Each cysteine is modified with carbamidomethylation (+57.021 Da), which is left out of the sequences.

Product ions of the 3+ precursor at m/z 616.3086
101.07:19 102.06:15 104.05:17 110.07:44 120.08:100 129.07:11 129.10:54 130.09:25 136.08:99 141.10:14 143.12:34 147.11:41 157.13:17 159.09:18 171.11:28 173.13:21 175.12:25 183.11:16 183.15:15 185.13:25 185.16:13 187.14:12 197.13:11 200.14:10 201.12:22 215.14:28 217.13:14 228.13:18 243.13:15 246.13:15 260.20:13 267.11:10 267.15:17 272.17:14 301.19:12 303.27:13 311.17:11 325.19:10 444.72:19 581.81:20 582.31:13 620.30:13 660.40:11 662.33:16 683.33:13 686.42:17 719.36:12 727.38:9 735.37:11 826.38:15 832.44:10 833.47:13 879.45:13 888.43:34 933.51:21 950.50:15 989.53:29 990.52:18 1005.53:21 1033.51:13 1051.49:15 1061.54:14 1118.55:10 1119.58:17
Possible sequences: {"EQPINTIYPEESLEGK": "tentative, 55%"}
Observed mass: 1845.904 Da
Marked peaks:
- 101.07: imm(Q)
- 102.06: a1
- 129.10: y1-H2O
- 130.09: y1-NH3
- 136.08: imm(Y)
- 147.11: y1
- 267.15: y5²⁺
- 325.19: internal PIN
- 444.72: y8²⁺
- 662.33: y6
- 683.33: b6
- 888.43: y8
- 1051.49: y9

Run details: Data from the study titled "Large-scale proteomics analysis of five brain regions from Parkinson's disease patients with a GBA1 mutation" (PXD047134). The sample was taken from Homo sapiens. Recorded for this sample: material: brain tissue; clinical group: idiopathic Parkinson's disease. Proteins were digested with trypsin. Instrument used: Q Exactive HF. Fragmentation used: HCD.